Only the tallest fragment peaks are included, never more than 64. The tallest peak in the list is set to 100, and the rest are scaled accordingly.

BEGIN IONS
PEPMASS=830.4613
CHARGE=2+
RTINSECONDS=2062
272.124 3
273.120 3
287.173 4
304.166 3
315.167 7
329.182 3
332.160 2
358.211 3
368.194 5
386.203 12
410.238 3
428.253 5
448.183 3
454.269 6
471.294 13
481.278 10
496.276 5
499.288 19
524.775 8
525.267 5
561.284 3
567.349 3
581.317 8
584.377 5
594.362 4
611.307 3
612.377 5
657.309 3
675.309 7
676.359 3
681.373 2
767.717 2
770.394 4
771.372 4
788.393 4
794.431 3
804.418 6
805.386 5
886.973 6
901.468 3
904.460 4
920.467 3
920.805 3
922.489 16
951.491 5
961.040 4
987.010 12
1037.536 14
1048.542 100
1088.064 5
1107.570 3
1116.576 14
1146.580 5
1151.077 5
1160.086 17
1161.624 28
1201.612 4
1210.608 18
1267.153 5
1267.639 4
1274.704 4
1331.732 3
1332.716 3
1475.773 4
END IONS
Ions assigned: 1048.542 is y10, 1161.624 is y11, 499.288 is b6, 471.294 is a6, 386.203 is b5, 481.278 is b6-H2O, 524.775 is y10++, 581.317 is y11++, 315.167 is LSGG internal, 804.418 is y8, 612.377 is b7, 368.194 is b5-H2O, 584.377 is a7, 951.491 is y9, 1475.773 is y15, 1274.704 is y12, 594.362 is b7-H2O, 358.211 is a5, 676.359 is y6, 1331.732 is y13, 304.166 is y2, 329.182 is b4
Possible sequences:
1) ALSGGILPFGATLASER (prob. 90%)
Molecular formula: C74H122N20O23 | Calculated monoisotopic mass: 1658.8992 Da | Share of listed intensity explained: 53% | Backbone bonds with an ion: 9 of 16 | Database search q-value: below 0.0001 | Protein match: Adenosylmethionine-8-amino-7-oxononanoate aminotransferase (bioA, Q1DFH5) | Location: 286-302 | Precursor neutral mass: 1658.908 Da | Order not fixed by the main ion series: A1-L2, S3-G4, G10-A11, T12-S15, E16-R17

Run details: The sample is from Myxococcus xanthus DK 1622. The sample: strain: DK1622 background; material: cells. Protease: trypsin. Instrument: Orbitrap Exploris 480, HCD.